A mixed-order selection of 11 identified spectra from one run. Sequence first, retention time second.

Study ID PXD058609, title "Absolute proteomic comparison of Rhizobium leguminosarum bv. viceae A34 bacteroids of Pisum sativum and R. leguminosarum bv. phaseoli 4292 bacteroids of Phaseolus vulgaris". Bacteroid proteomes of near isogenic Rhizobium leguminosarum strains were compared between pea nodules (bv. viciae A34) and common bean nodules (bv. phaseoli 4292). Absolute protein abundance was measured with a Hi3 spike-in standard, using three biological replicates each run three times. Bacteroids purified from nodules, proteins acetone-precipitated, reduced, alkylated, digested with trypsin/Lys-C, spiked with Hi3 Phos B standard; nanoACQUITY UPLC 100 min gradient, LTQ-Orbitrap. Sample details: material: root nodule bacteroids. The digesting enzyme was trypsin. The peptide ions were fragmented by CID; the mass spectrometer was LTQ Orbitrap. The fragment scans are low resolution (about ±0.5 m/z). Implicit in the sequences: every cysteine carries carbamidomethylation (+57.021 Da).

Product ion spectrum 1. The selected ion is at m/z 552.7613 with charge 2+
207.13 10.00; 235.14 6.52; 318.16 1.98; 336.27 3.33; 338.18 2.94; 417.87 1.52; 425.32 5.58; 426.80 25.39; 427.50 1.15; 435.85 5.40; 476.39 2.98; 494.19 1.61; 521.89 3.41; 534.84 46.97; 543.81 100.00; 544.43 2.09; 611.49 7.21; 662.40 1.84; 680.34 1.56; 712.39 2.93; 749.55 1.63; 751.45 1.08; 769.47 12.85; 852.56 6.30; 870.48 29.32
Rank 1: SFTGTWSYR
Certainty: 0.99
Peak annotations:
ion	m/z
parent-H2O^2+	543.81
y7	870.48
y7-H2O^2+	426.80
y6	769.47
a2	207.13
y4	611.49
b2	235.14
y7-H2O	852.56
y3	425.32
y7^2+	435.85
b3	336.27
b5-H2O	476.39
y2	338.18
y5	712.39
b3-H2O	318.16
b6-H2O	662.40
b5	494.19
b6	680.34
y6-H2O	751.45
Eluted at 57.9 min

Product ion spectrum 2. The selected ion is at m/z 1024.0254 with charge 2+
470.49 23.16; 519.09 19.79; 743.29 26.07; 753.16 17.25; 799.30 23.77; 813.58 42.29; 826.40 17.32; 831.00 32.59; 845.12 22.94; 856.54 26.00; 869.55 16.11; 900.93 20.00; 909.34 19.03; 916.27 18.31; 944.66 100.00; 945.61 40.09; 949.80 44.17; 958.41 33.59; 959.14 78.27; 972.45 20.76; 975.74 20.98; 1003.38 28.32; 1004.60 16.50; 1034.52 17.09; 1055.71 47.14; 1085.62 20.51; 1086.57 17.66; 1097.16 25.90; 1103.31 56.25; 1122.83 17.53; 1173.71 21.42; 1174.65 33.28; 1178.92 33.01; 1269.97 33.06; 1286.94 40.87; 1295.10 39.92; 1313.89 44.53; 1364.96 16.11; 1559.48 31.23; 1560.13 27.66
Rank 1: TESGICLITQPMIDKLDI
Certainty: 0.99
Peak annotations:
ion	m/z
y8	944.66
y11	1286.94
y8 isotope	945.61
y13 or b14	1560.13
b7-H2O	743.29
b8-H2O	856.54
y4-H2O or b5-H2O	470.49
y10	1173.71
b9	975.74
b10-H2O	1085.62
y16^2+	909.34
Eluted at 90.9 min

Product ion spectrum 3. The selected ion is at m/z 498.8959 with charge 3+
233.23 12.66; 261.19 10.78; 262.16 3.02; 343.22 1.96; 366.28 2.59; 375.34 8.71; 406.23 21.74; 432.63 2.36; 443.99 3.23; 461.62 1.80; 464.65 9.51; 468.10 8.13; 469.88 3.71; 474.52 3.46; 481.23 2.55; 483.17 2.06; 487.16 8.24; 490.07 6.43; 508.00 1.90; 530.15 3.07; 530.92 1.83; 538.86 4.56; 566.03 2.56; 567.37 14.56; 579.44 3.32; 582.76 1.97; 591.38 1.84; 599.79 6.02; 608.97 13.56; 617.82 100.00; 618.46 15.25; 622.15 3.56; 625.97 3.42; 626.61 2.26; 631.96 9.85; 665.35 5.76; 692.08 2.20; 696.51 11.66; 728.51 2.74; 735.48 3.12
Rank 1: FLTGPDDASFCHK
Certainty: 0.99
Peak annotations:
ion	m/z
y11^2+	617.82
y10^2+	567.37
y11-H2O^2+	608.97
a2	233.23
b2	261.19
y6^2+	375.34
y9^2+	538.86
y7^2+	432.63
Eluted at 53.0 min

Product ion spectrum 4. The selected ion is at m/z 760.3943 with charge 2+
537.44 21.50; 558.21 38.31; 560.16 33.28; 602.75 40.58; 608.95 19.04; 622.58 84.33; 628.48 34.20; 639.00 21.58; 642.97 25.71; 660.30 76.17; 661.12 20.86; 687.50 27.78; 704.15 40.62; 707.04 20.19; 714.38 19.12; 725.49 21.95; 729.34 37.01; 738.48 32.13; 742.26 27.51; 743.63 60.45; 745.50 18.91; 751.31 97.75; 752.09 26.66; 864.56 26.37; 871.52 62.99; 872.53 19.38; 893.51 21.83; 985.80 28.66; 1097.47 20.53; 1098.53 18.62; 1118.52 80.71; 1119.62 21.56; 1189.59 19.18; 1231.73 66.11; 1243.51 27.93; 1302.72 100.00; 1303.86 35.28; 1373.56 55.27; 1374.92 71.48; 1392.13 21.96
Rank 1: IYEENSRPELAAK
Certainty: 0.99
Peak annotations:
ion	m/z
b11	1302.72
parent-H2O^2+	751.31
y11^2+	622.58
b9	1118.52
b10	1231.73
y8	871.52
b12	1373.56
y12^2+	704.15
y10^2+	558.21
b11 isotope	1303.86
y6	628.48
y9	985.80
y11	1243.51
b12^2+	687.50
a7	864.56
b9 isotope	1119.62
y8 isotope	872.53
Eluted at 40.4 min

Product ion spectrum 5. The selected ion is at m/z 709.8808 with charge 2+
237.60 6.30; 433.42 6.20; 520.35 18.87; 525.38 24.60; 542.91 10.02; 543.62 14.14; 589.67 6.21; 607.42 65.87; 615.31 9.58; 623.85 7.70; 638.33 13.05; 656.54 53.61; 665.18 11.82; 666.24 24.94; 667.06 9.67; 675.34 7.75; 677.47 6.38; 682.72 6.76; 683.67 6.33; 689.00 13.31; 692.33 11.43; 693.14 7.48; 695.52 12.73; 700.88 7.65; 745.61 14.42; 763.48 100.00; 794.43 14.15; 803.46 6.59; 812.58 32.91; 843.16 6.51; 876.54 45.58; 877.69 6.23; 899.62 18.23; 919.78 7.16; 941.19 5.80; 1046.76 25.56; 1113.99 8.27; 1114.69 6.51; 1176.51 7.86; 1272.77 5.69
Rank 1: TAAEGLIGVSSQGTK
Certainty: 0.99
Peak annotations:
ion	m/z
y8	763.48
y6	607.42
b7	656.54
y9	876.54
b9	812.58
y11	1046.76
b6-H2O	525.38
y5	520.35
b10	899.62
b9-H2O	794.43
b7-H2O	638.33
b8-H2O	695.52
y13^2+	623.85
b12	1114.69
y9 isotope	877.69
y4	433.42
b14	1272.77
Eluted at 51.1 min

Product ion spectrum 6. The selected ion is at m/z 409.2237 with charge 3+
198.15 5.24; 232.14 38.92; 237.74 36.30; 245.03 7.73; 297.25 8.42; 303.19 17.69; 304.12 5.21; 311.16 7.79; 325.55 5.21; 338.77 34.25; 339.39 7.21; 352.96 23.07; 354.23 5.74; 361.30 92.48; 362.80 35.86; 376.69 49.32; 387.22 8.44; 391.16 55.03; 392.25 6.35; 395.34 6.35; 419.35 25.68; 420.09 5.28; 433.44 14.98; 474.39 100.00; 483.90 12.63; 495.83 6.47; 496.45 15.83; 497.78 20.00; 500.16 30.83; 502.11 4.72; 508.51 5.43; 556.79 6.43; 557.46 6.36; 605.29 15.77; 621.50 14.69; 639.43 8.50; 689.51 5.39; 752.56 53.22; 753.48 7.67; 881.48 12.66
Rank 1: LIHWAMIEGR
Certainty: 0.99
Peak annotations:
ion	m/z
y4	474.39
y3	361.30
b6	752.56
b6^2+	376.69
y2	232.14
y4^2+	237.74
y6^2+	338.77
y8^2+	500.16
b8^2+	497.78
y5^2+	303.19
y5	605.29
b7^2+	433.44
b5	621.50
b5^2+	311.16
b6 isotope	753.48
y9^2+	556.79
Eluted at 66.4 min

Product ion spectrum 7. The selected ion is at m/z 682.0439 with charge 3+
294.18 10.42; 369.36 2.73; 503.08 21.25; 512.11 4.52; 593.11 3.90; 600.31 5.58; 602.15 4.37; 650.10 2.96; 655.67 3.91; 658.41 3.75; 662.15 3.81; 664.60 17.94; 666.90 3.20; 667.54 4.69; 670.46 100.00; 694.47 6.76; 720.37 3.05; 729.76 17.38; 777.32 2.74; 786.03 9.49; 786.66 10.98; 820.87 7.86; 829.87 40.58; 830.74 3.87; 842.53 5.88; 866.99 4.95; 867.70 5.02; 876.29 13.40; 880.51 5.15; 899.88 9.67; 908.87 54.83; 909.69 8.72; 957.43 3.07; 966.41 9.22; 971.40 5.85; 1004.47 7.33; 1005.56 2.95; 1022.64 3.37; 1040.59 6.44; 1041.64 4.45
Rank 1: LDGTSIRVPTPNVSVVDFK
Certainty: 0.99
Peak annotations:
ion	m/z
y17^2+	908.87
y15^2+	829.87
y9^2+	503.08
y13^2+	729.76
b17^2+	876.29
y2	294.18
y14^2+	786.03
y18^2+	966.41
y9	1004.47
y6	694.47
b10	1040.59
b8	842.53
b17-H2O^2+	866.99
b10 isotope	1041.64
b10-H2O	1022.64
b13-H2O^2+	666.90
y13-H2O^2+	720.37
y9 isotope	1005.56
Eluted at 73.0 min

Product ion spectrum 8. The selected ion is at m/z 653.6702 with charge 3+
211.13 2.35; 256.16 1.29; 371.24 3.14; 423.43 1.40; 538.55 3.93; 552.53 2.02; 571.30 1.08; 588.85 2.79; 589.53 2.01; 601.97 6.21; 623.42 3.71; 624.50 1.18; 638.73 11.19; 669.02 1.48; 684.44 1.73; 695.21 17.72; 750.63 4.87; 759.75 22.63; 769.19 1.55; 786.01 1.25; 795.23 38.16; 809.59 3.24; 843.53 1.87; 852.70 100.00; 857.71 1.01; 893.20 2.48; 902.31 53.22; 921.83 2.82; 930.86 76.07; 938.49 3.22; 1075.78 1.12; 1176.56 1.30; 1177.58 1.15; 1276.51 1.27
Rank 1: VGVDAEIVTHEWAEYLK
Certainty: 0.99
Peak annotations:
ion	m/z
y14^2+	852.70
y16^2+	930.86
y15^2+	902.31
y13^2+	795.23
y12^2+	759.75
y11^2+	695.21
y10^2+	638.73
y15^3+	601.97
y12-H2O^2+	750.63
y8^2+	538.55
y5	623.42
y6	809.59
y7	938.49
b4	371.24
y9^2+	588.85
y15-H2O^2+	893.20
y4	552.53
b7	684.44
y9	1176.56
y5 isotope	624.50
y9 isotope	1177.58
b6	571.30
Eluted at 81.7 min

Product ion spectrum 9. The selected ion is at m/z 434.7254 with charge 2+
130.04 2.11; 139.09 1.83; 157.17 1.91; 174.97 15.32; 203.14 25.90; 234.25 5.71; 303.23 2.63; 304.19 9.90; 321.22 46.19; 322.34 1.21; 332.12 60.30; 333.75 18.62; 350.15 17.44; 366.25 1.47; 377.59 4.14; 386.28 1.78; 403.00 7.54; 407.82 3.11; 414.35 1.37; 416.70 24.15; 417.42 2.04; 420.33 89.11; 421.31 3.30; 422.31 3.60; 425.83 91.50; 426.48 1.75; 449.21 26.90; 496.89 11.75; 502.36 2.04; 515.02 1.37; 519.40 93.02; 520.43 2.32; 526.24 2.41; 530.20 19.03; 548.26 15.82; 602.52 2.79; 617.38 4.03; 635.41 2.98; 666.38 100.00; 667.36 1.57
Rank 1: DSFVVSSK
Certainty: 0.99
Peak annotations:
ion	m/z
y6	666.38
y5	519.40
parent-H2O^2+	425.83
y4	420.33
b3-H2O	332.12
y3	321.22
b4	449.21
b2	203.14
y6^2+	333.75
b3	350.15
b5	548.26
y3-NH3	304.19
y2	234.25
b6-H2O	617.38
b6	635.41
y3-H2O	303.23
y5-NH3	502.36
y6 isotope	667.36
Eluted at 41.0 min

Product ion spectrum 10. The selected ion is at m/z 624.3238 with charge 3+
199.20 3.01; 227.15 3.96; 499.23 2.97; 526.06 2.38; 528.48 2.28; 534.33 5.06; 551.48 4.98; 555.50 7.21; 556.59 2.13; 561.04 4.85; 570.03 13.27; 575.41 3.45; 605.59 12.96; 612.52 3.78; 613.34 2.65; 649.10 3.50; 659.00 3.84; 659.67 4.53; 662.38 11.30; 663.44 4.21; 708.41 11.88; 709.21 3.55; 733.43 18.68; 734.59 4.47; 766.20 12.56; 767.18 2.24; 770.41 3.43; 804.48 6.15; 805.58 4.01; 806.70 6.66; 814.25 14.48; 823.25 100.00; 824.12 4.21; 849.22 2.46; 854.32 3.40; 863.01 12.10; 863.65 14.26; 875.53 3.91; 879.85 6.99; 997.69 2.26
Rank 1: ILNDGKEPEAAASEWLK
Certainty: 0.99
Peak annotations:
ion	m/z
y15^2+	823.25
y6	733.43
y15-H2O^2+ or y15-NH3^2+	814.25
b11^2+	570.03
b12^2+	605.59
y14^2+	766.20
b16^2+	863.01
y13^2+	708.41
y5	662.38
y7	804.48
b10^2+	534.33
y10^2+	551.48
y6 isotope	734.59
y5 isotope	663.44
y7 isotope	805.58
b2	227.15
y8	875.53
b13^2+	649.10
y4	575.41
b7	770.41
a2	199.20
Eluted at 64.4 min

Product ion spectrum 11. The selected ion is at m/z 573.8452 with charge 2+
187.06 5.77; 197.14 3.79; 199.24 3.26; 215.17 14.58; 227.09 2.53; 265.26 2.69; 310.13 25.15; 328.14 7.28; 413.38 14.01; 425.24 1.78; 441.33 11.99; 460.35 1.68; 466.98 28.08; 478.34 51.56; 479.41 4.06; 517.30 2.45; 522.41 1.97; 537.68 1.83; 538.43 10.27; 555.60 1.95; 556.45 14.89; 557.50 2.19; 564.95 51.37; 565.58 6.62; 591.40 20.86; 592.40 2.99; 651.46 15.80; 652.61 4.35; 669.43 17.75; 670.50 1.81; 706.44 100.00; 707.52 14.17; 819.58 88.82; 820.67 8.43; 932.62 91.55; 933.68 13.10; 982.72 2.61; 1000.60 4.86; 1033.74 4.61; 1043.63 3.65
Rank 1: LTIIDLPSFK
Certainty: 0.99
Peak annotations:
ion	m/z
y6	706.44
y8	932.62
y7	819.58
y4	478.34
parent-H2O^2+	564.95
y8^2+	466.98
b3-H2O	310.13
y5	591.40
b6	669.43
b6-H2O	651.46
b5	556.45
b2	215.17
y6 isotope	707.52
a4	413.38
y8 isotope	933.68
b4	441.33
b5-H2O	538.43
y7 isotope	820.67
b3	328.14
a2	187.06
b9	1000.60
y9	1033.74
b6-H2O isotope	652.61
y4 isotope	479.41
b2-H2O	197.14
y5 isotope	592.40
b9-H2O	982.72
y9^2+	517.30
b5 isotope	557.50
b6 isotope	670.50
y4-H2O	460.35
Eluted at 81.7 min